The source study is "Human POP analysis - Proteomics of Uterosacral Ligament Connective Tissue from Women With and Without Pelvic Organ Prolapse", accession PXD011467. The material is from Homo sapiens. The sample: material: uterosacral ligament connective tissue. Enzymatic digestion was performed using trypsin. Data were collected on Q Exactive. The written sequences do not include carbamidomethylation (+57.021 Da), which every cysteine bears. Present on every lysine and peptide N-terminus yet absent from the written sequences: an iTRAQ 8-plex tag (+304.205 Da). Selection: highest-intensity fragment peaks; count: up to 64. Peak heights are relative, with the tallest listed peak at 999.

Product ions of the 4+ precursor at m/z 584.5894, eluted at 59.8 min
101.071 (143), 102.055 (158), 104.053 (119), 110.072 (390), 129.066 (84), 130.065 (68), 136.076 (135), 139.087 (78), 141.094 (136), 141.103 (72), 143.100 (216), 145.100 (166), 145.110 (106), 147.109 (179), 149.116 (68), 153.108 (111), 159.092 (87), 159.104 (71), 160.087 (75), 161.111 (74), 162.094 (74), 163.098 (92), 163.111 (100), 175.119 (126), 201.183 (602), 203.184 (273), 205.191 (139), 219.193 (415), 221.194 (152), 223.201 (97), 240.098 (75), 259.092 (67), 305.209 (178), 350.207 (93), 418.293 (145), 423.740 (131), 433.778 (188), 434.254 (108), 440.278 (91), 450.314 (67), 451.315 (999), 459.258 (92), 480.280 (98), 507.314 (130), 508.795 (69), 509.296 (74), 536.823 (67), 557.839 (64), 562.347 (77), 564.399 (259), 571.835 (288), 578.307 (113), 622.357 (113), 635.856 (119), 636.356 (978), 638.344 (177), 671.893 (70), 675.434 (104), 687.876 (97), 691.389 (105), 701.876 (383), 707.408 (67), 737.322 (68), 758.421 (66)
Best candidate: EKFEEMIQQIK
Est. probability: 99%
Competing matches: n/a
Chemical formula: C84[13C]21H175N24[15N]3O29S; Theoretical neutral mass: 2334.3385 Da; Precursor error: -4.3 ppm; Intensity explained: 39%; From protein: T-complex protein 1 subunit epsilon (CCT5, P48643); Location: 283-293; Order not fixed by the main ion series: none
Fragment matches: y1 = 451.32, y2 = 564.40, b1 = 434.25, b2²⁺ = 433.78, b3²⁺ = 507.31, b4²⁺ = 571.84, b5²⁺ = 636.36, b6²⁺ = 701.88, b7²⁺ = 758.42, y3-NH3 = 675.43, Q immonium = 101.07, E immonium = 102.06, M immonium = 104.05, intact tag = 305.21